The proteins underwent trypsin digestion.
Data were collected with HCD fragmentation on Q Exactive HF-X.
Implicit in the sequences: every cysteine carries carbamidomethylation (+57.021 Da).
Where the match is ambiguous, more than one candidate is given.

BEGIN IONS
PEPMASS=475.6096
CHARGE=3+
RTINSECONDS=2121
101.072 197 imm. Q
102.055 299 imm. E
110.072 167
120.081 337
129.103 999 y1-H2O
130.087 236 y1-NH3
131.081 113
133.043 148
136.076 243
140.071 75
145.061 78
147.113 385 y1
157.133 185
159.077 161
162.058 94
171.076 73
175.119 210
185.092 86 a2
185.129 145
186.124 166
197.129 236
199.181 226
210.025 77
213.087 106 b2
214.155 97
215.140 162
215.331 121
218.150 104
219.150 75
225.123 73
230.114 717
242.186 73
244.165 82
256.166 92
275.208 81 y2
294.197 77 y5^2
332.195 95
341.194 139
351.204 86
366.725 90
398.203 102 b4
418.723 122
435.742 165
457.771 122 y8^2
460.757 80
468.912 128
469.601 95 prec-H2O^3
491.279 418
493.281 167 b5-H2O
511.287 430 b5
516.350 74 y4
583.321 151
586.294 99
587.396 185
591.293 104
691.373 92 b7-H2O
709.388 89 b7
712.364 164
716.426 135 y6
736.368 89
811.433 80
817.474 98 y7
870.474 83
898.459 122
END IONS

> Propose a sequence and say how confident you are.
#1 (-17.03)-QTGKLPTEAQLKK (very high, 99%)
Probable co-eluting peptide: TGQEISVEIEHGK [z=3] - b2 159.077, y3 341.194, y5 583.321, y6 712.364, y7 811.433, y8 898.459